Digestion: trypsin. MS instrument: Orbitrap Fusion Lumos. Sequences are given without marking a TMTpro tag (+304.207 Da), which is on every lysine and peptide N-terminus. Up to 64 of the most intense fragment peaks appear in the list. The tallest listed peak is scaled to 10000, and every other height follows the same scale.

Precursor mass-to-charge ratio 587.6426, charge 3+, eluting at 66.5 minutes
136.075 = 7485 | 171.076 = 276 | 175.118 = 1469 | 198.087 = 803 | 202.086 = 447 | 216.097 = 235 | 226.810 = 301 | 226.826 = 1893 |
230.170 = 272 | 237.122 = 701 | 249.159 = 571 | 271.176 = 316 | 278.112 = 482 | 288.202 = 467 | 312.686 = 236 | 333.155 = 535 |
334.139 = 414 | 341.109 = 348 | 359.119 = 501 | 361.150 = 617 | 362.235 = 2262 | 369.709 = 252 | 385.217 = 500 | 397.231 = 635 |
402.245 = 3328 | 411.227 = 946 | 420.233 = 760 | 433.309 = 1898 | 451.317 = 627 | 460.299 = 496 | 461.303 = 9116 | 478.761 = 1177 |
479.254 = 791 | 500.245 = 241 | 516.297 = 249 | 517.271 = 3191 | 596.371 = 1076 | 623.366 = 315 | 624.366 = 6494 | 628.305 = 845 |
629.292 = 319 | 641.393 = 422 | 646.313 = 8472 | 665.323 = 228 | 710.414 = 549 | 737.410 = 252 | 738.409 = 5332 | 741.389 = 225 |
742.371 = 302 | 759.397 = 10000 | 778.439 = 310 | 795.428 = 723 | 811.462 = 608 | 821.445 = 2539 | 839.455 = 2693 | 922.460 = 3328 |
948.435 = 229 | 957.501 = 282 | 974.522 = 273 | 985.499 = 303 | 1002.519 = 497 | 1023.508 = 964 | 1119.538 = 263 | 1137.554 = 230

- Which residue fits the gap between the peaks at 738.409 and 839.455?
  The residue mass of threonine (T) is 101.048, which matches the gap of 101.046.

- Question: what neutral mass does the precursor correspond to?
  In daltons, 1759.906, from (m/z − 1.00728) × 3.

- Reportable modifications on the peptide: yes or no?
  No, nothing to report.

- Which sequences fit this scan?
  #1 GVYNTYIEDNLR (confidence 0.99)

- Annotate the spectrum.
  175.12  y1 +R
288.20  y2 +L
402.25  y3 +N
517.27  y4 +D
646.31  y5 +E
759.40  y6 +I
922.46  y7 +Y
1023.51  y8 +T
1137.55  y9 +N
362.24  b1 +G
461.30  b2 +V
624.37  b3 +Y
738.41  b4 +N
839.46  b5 +T
1002.52  b6 +Y
271.18  y2-NH3
385.22  y3-NH3
500.25  y4-NH3
628.31  y5-H2O
629.29  y5-NH3
741.39  y6-H2O
742.37  y6-NH3
1119.54  y9-H2O
821.45  b5-H2O
985.50  b6-NH3
433.31  a2
596.37  a3
710.41  a4
811.46  a5
974.52  a6
198.09  internal-NT-H2O
216.10  internal-NT
278.11  internal-YN
341.11  internal-EDN-H2O
359.12  internal-EDN
136.08  Y immonium